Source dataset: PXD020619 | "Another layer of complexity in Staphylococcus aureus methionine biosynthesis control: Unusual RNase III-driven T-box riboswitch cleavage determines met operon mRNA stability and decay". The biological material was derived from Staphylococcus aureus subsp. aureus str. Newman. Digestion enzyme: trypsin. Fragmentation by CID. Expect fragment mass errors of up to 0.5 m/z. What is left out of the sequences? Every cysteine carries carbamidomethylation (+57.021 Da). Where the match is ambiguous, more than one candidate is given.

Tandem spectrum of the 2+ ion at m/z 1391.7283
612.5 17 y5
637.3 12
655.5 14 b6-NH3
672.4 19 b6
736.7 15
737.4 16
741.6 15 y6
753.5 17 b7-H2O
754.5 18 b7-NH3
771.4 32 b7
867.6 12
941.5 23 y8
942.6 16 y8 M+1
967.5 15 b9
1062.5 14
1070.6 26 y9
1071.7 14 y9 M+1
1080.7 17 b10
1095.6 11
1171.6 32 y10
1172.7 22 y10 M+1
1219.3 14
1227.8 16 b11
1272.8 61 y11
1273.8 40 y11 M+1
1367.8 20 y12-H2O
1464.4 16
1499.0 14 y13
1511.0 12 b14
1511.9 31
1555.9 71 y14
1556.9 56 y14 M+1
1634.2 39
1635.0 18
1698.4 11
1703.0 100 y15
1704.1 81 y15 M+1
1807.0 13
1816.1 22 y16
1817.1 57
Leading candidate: VNDQTNVPVIFGILTTESIEQAVER(+10.01)
Chance of being right: 99%
Calculated mass: 2781.4424 Da
Backbone bonds with an ion: 12 of 24
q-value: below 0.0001
Neutral mass: 2781.442 Da
Order taken from the database: V1-N6, P8-V9, S18-I19, Q21-R25